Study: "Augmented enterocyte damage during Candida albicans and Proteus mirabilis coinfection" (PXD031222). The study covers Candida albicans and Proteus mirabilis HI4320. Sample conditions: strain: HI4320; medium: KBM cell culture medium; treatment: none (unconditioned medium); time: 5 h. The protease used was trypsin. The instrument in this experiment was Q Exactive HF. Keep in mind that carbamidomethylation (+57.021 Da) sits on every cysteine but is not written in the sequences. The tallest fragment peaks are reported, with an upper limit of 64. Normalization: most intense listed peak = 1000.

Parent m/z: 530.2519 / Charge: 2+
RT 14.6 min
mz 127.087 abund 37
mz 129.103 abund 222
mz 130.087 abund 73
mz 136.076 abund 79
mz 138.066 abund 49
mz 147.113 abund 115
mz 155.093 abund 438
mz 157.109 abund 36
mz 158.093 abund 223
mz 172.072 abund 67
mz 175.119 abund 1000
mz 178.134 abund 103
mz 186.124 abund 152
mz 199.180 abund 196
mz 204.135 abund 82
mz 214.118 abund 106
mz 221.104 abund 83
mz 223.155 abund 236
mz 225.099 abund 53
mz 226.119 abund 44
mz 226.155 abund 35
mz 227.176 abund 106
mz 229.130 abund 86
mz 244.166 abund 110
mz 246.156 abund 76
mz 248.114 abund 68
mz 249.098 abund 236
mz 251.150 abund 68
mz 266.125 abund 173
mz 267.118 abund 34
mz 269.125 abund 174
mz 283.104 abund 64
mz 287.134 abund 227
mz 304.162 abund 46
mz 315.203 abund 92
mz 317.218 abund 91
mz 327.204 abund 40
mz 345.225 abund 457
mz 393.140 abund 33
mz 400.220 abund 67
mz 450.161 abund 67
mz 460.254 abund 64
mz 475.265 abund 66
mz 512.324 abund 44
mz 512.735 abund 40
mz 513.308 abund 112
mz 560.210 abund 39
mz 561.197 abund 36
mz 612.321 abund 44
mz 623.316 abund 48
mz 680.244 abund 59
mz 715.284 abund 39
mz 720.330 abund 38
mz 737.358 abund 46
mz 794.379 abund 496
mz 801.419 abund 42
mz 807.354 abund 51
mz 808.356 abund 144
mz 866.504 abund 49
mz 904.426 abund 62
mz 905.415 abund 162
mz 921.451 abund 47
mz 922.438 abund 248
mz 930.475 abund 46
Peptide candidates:
- HQGNYDVAR [secure]
Calculated monoisotopic mass: 1058.4894 Da
Precursor mass error: -0.1 ppm
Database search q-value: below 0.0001
Protein match: Periplasmic oligopeptide-binding protein OppA (oppA, B4EXB0)
Protein positions: 433-441
Order not fixed by the main ion series: none
Labelled peaks: 175.119 [y1], 246.156 [y2], 345.225 [y3], 460.254 [y4], 623.316 [y5], 737.358 [y6], 794.379 [y7], 922.438 [y8], 266.125 [b2], 715.284 [b6], 157.109 [y1-H2O], 158.093 [y1-NH3], 229.130 [y2-NH3], 720.330 [y6-NH3], 904.426 [y8-H2O], 905.415 [y8-NH3], 248.114 [b2-H2O], 249.098 [b2-NH3], 172.072 [internal GN], 393.140 [internal NYD], 450.161 [internal GNYD], 136.076 [immonium Y]